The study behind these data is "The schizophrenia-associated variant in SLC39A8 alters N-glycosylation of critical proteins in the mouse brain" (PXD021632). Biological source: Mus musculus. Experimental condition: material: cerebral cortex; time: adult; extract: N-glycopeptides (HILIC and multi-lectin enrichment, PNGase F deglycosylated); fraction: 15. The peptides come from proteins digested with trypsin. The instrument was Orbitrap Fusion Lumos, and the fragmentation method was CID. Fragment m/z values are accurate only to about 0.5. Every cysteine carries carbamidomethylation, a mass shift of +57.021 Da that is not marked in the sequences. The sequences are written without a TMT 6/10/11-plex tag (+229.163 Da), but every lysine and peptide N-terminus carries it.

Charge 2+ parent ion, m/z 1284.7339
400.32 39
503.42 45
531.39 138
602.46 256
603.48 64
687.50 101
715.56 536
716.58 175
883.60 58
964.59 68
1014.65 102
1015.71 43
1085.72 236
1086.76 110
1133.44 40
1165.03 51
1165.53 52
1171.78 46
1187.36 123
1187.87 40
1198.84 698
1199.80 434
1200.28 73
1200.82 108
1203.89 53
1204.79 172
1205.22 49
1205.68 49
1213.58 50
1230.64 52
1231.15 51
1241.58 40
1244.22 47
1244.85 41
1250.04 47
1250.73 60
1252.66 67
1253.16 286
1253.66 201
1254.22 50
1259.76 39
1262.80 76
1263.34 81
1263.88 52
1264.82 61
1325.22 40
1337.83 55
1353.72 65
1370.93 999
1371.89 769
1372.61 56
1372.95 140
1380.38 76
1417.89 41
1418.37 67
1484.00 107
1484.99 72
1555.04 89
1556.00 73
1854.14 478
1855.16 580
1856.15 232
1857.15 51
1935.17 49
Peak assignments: 964.59 [y_6], 1370.93 [y_10], 1484.00 [y_11 +I], 1555.04 [y_12 +A], 1854.14 [y_15 +PAM], 400.32 [b_2 +IG], 531.39 [b_3 +M], 602.46 [b_4 +A], 715.56 [b_5 +I], 883.60 [b_7 +PA], 1014.65 [b_8 +M], 1085.72 [b_9 +A], 1198.84 [b_10 +I], 503.42 [a_3], 687.50 [a_5], 603.48 [b_4 13C], 716.58 [b_5 13C], 1015.71 [b_8 13C], 1086.76 [b_9 13C], 1199.80 [b_10 13C], 1371.89 [y_10 13C], 1484.99 [y_11 13C], 1556.00 [y_12 13C], 1855.16 [y_15 13C]
Candidate sequences: {"IGMAIPAMAIPPVIMNTLEK": "90%"}
Modifications: only the fixed ones | Elemental formula: C111[13C]8H204N24[15N]2O29S3 | Calculated mass: 2567.4659 Da | Precursor mass error: -4.9 ppm | Intensity explained: 67% | Cleavages seen: 9 of 19 | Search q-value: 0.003 | Taxon: Mus musculus | Neutral mass: 2567.453 Da | Order not fixed by the main ion series: I1-G2, P6-A7, P11-I14, M15-K20